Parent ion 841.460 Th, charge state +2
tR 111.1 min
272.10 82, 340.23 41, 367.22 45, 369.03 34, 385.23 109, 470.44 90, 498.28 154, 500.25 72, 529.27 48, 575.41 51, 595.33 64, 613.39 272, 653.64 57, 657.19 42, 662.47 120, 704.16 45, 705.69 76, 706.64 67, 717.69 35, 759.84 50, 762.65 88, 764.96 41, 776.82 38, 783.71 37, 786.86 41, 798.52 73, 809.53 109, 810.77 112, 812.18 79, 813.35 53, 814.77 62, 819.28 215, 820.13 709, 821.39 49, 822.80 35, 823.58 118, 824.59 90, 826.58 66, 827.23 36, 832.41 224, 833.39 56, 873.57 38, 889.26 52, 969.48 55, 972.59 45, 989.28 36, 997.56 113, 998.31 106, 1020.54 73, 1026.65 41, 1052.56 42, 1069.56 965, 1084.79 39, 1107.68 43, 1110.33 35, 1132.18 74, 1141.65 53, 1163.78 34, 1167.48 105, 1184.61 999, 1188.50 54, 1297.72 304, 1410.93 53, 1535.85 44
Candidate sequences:
1. TGLLIDPYFSGTK(+43.01)VK (confidence 0.85)
PTMs: carbamylation on K13 | Elemental formula: C78H124N18O23 | Cleavages seen: 10 of 14 | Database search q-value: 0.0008 | Protein match: Glycerol kinase (glpK, P18157) | Organism: Bacillus subtilis | Residues whose order the peaks leave open: T1-G2, G11-V14
Ions assigned:
- y5, 575.41
- y6, 662.47
- y7, 809.53
- y8, 972.59
- y9, 1069.56
- y10, 1184.61
- y11, 1297.72
- y13^2, 762.65
- b3, 272.10
- b4, 385.23
- b5, 498.28
- b6, 613.39
- b8, 873.57
- b9, 1020.54
- b10, 1107.68
- b14, 1535.85
- y4-H2O, 500.25
- y9-NH3, 1052.56
- y10-NH3, 1167.48
- b4-H2O, 367.22
- b6-H2O, 595.33
- a5, 470.44
- parent-H2O^2, 832.41

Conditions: This one is from Bacillus subtilis subsp. subtilis str. 168. Protease: trypsin. Fragmentation | CID. Fragments were measured at unit resolution, so match them within 0.5 m/z.